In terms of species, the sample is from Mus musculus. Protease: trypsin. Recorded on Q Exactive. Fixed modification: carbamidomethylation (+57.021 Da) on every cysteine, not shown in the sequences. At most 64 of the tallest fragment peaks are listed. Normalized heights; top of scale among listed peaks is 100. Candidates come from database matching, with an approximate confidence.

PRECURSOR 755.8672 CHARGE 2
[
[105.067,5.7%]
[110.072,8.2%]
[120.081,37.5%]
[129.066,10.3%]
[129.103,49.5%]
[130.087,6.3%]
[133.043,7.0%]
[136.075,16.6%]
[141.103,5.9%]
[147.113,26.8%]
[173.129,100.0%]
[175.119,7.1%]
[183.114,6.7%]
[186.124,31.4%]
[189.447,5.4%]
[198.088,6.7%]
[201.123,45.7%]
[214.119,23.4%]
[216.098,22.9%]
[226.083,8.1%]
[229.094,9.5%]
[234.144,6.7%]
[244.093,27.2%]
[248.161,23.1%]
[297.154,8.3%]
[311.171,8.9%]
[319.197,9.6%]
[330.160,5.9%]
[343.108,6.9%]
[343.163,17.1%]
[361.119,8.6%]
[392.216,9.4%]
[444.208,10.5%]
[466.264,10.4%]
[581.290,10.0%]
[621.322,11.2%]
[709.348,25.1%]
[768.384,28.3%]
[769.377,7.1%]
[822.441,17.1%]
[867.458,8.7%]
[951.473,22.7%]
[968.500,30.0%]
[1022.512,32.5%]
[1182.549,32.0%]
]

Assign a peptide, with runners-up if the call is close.
LSQCAEIQDFATK (confident)

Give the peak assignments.
120.081 imm(F); 129.103 y1-H2O+; 130.087 y1-NH3+; 133.043 imm(C(cam)); 147.113 y1+; 173.129 a2+; 183.114 b2-H2O+; 198.088 int. SQ-H2O; 201.123 b2+; 216.098 int. SQ; 244.093 int. QD; 248.161 y2+; 311.171 b3-H2O+; 319.197 y3+; 343.108 int. CAE-H2O; 361.119 int. CAE; 466.264 y4+; 581.290 y5+; 709.348 y6+; 822.441 y7+; 951.473 y8+; 1022.512 y9+; 1182.549 y10+

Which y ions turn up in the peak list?
y1, y2, y3, y4, y5, y6, y7, y8, y9 and y10.

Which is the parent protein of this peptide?
Fermitin family homolog 1 (Fermt1, P59113), residues 325 to 337.